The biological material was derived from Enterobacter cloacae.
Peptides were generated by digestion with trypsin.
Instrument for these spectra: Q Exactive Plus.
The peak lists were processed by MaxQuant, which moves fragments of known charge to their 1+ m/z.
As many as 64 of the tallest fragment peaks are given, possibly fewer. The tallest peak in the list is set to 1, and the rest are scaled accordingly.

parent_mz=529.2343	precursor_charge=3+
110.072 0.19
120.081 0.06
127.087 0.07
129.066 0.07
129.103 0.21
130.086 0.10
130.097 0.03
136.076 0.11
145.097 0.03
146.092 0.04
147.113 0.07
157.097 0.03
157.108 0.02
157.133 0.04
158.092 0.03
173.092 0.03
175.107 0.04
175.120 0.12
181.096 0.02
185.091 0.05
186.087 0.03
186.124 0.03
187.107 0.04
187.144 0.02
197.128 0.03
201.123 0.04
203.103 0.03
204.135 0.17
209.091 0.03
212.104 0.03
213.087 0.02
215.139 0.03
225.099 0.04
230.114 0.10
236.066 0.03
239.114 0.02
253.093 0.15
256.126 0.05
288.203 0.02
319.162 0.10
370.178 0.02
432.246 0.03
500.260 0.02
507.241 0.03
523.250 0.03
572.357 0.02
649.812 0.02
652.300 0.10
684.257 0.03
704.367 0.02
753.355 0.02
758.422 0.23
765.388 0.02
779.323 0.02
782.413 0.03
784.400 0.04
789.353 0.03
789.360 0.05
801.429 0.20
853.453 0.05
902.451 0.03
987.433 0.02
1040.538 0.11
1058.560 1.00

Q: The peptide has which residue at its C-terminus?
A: K, lysine.

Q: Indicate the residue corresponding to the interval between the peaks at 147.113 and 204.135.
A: Spacing 57.022 -> glycine (G), residue mass 57.021.

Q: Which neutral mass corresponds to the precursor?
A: The value is 1584.681 Da, the product of (m/z − 1.00728) and 3.

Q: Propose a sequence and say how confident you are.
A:
* DHTSDQLHADFDGK [0.99]

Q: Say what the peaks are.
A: {"110.072": "Imm-H", "120.081": "Imm-F", "129.103": "y1-18", "130.086": "y1-17", "147.113": "y1", "186.124": "y2-18", "187.107": "y2-17", "204.135": "y2", "225.099": "a2", "253.093": "b2", "319.162": "y3", "507.241": "y9-17^2", "652.300": "y6", "684.257": "b6", "779.323": "b7-18", "789.353": "y7", "987.433": "b9-18"}

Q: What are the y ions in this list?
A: y1, y2, y3, y6 and y7.